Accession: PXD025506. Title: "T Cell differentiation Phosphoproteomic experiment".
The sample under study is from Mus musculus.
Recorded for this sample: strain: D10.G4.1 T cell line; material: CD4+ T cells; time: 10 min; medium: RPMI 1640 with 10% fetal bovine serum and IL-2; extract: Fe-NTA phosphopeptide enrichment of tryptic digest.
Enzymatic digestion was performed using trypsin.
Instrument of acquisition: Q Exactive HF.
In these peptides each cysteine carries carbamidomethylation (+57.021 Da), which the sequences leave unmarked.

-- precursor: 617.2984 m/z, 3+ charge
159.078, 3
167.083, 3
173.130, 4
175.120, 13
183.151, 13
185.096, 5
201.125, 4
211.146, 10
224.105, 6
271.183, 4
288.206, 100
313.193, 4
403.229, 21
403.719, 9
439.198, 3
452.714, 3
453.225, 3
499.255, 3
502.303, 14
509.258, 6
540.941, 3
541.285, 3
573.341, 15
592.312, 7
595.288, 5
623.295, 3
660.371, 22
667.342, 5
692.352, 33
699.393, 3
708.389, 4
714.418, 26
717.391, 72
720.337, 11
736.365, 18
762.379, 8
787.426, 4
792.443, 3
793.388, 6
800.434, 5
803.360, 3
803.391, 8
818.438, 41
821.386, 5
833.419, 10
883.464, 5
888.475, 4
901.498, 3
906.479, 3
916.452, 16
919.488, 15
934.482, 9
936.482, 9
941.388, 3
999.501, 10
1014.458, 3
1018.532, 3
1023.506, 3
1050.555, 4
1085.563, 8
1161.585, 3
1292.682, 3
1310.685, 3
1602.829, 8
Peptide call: LPSGSGPAS[+79.9663]PTTGSAVDIR 99%
Monoisotopic mass: 1848.8619 Da
Share of listed intensity explained: 62%
Bonds covered: 12 of 18
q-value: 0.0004
Protein: AHNAK nucleoprotein (Ahnak, E9Q616)
Residues: 209-227
Taxon: Mus musculus
Order taken from the database: L1-P2, S3-G6, P7-A8, S9-P10
Peak annotations:
* 159.078 = int TG
* 175.120 = y(1)+
* 183.151 = a(2)+
* 211.146 = b(2)+
* 271.183 = y(2)-NH3+
* 288.206 = y(2)+
* 403.229 = y(3)+
* 499.255 = b(6)+
* 502.303 = y(4)+
* 573.341 = y(5)+
* 660.371 = y(6)+
* 667.342 = b(8)+
* 699.393 = y(7)-H2O+
* 717.391 = y(7)+
* 736.365 = b(9)-H3PO4+
* 800.434 = y(8)-H2O+
* 818.438 = y(8)+
* 833.419 = b(10)-H3PO4+
* 919.488 = y(9)+
* 934.482 = b(11)-H3PO4+
* 999.501 = y(10)-NH3+
* 1085.563 = y(11)-H3PO4+
* 1310.685 = y(14)-H3PO4+